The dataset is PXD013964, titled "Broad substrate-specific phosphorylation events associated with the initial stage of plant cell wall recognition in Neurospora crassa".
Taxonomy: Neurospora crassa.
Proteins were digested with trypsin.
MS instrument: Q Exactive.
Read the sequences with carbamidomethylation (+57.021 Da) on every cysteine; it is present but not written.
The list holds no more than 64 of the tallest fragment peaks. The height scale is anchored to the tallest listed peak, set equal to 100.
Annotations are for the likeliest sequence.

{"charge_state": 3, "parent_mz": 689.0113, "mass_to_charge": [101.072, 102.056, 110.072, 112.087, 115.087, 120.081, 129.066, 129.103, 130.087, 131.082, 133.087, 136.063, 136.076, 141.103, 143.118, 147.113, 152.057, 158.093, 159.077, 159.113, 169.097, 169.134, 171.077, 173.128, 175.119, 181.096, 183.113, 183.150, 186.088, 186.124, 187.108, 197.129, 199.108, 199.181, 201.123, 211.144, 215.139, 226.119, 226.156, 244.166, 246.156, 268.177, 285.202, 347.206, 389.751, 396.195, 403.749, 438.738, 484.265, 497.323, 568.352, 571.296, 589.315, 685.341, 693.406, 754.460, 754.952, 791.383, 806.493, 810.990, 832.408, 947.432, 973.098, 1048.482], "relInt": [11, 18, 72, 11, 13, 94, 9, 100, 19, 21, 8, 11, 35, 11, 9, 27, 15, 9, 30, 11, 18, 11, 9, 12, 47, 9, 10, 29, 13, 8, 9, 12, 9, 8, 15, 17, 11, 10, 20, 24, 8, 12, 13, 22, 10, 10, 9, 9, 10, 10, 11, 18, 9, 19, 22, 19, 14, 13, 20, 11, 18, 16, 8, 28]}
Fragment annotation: 175.119 y1 | 246.156 y2 | 347.206 y3 | 484.265 y4 | 571.296 y5 | 685.341 y6 | 832.408 y7 | 947.432 y8 | 1048.482 y9 | 285.202 b2 | 791.383 b6 | 396.195 b6++ | 158.093 y1-NH3 | 268.177 b2-NH3 | 693.406 b6-H3PO4 | 806.493 b7-H3PO4 | 403.749 b7-H3PO4++ | 102.056 immonium E | 110.072 immonium H | 112.087 immonium R-NH3 | 120.081 immonium F
Sequences that fit:
- KRPS(ph)LEIITDFNSHTAR: very strong, 99%
Molecular formula: C86H142N27O30P; Calculated mass: 2064.0154 Da; Explained intensity: 42%; Bond coverage: 11 of 16; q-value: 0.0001; Taxon: Neurospora crassa; Observed mass: 2064.012 Da